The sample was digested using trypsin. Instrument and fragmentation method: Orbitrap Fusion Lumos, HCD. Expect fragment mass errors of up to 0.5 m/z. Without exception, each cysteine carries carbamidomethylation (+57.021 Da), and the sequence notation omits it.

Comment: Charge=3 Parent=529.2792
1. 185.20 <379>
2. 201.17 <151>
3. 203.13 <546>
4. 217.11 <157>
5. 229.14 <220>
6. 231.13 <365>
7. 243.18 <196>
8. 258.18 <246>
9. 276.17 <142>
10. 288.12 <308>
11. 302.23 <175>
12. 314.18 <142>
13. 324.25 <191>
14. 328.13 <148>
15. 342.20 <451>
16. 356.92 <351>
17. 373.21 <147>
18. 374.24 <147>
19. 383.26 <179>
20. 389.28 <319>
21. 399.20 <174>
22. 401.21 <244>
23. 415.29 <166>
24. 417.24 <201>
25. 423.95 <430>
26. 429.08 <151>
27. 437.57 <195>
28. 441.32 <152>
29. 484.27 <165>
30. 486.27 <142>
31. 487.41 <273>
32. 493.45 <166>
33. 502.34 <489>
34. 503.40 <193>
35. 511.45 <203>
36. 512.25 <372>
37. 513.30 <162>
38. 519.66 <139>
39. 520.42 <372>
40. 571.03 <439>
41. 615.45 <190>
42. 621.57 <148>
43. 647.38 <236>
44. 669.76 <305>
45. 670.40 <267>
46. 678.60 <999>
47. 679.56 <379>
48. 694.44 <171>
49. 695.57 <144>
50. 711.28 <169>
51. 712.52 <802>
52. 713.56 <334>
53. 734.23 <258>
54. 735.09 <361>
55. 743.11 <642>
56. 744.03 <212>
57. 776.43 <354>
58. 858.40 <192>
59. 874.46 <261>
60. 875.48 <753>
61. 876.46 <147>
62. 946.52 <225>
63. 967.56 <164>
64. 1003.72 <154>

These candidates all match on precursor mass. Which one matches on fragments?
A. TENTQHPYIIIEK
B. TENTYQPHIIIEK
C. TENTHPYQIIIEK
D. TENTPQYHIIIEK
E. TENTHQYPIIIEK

E. The matched b and y ions number 12 for A, 10 for B, 11 for C, 10 for D and 17 for E.

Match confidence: 99%
Annotated peaks:
a(2): 203.13
b(2): 231.13
y(2)-H2O: 258.18
y(2): 276.17
b(3)-NH3: 328.13
y(6)++: 356.92
y(3): 389.28
b(8)++: 486.27
y(8)-H2O++: 493.45
y(4): 502.34
y(4) isotope: 503.40
y(9)++: 571.03
y(5): 615.45
y(10)++: 621.57
y(11)++: 678.60
b(6): 711.28
y(6): 712.52
y(6) isotope: 713.56
y(12)++: 743.11
b(7): 874.46
y(7): 875.48
y(7) isotope: 876.46
y(8): 1003.72